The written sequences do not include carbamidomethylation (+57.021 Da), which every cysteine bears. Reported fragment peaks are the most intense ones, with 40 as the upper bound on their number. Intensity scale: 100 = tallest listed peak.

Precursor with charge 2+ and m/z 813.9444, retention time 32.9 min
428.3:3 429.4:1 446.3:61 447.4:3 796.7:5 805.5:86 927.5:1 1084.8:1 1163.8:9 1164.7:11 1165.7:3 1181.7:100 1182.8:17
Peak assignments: y4 446.3, b7 796.7, b10 +NRD 1181.7, y4-H2O 428.3, y8-NH3 927.5, b10-H2O 1163.8, b10-NH3 1164.7, y4 iso1 447.4, b10-NH3 iso1 1165.7, b10 iso1 1182.8
Potential peptides:
  QLINTLLNRDPSSR, probability 0.60
Observed mass: 1625.874 Da

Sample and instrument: The biological material was derived from Arabidopsis thaliana. Sample details: material: recombinant phototropin2 protein; genotype: wild type Phot2. The protease used was trypsin. Fragmentation was carried out by CID, with LTQ Orbitrap as the instrument. Low-resolution MS/MS; allow 0.5 m/z on fragment masses.